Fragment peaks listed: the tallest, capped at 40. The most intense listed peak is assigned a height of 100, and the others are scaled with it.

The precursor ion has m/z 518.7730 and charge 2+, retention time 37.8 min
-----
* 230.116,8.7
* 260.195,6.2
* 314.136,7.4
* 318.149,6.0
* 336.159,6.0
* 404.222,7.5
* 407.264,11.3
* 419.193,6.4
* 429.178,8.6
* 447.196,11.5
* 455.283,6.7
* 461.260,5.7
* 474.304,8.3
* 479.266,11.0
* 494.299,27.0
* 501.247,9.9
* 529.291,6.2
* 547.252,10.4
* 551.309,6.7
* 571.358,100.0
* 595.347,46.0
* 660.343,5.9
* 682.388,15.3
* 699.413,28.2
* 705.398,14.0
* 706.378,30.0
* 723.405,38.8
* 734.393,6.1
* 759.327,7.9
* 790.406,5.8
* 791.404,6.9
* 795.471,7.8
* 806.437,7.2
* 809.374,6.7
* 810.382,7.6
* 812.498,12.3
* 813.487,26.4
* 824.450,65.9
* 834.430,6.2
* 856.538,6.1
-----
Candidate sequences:
* DPTQTSFLK: confident
PTMs: none | Molecular formula: C46H73N11O16 | Theoretical neutral mass: 1035.5237 Da | Mass error: +7.5 ppm | Backbone bonds with an ion: 7 of 8 | Organism: Homo sapiens | Termini: one end was not made by the enzyme | Residues the ladder does not order: L8-K9
Ion assignments:
ion	m/z
int TQ	230.116
y2	260.195
b3	314.136
int TSF	336.159
y7-NH3(2+)	404.222
y3	407.264
y8(2+)	461.260
y4	494.299
y5	595.347
y6-H2O	705.398
y6-NH3	706.378
y6	723.405
b7-H2O	759.327
y7-H2O	806.437
y7	824.450

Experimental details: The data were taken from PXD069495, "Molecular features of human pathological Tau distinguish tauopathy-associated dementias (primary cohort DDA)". This one is from Homo sapiens. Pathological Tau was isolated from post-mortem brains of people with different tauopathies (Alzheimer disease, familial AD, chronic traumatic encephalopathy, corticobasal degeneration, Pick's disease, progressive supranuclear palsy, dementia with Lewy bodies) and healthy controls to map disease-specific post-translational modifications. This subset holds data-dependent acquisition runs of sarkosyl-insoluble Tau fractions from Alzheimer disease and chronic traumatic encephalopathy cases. Recorded for this sample: material: cerebral cortex; clinical group: chronic traumatic encephalopathy; extract: sarkosyl-insoluble fraction. Digest: trypsin. Instrument | timsTOF Pro.